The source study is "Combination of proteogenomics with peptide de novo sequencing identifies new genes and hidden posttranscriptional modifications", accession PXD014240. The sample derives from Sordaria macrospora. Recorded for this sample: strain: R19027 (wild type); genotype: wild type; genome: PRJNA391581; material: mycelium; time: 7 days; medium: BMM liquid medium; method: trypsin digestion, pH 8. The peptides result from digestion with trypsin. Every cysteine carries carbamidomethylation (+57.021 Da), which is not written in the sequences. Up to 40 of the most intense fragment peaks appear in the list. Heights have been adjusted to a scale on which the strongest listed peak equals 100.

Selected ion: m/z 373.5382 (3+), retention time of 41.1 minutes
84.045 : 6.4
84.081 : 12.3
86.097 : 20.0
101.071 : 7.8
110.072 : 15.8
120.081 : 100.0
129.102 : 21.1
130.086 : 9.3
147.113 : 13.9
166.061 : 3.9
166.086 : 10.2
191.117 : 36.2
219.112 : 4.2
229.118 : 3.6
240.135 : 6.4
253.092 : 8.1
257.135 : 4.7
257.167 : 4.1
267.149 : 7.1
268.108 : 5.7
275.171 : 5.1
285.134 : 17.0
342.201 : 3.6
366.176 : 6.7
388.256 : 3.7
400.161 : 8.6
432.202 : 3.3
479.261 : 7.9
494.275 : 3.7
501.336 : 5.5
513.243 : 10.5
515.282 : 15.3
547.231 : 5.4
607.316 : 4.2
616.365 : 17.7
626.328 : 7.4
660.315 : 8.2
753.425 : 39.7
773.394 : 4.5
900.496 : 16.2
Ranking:
1. AFFHDLIQK (prob. 99%)
Modified residues: none
Elemental formula: C54H79N13O13
Monoisotopic mass: 1117.5920 Da
Precursor error: +0.7 ppm
Share of listed intensity explained: 86%
Protein's organism: Sordaria macrospora
Cleavage: one end was not made by the enzyme
Annotation: 84.045 Q-NH3 immonium | 84.081 K-NH3 immonium | 86.097 L/I immonium | 101.071 Q immonium | 110.072 H immonium | 120.081 F immonium | 129.102 y1-H2O | 130.086 y1-NH3 | 147.113 y1 | 191.117 a2 | 219.112 b2 | 229.118 internal-DL | 253.092 internal-HD | 275.171 y2 | 285.134 internal-FH | 342.201 internal-DLI | 366.176 b3 | 388.256 y3 | 400.161 internal-FHD | 432.202 internal-FFH | 479.261 internal-HDLI | 501.336 y4 | 513.243 internal-FHDL | 515.282 y8-H2O^2 | 547.231 internal-FFHD | 616.365 y5 | 753.425 y6 | 900.496 y7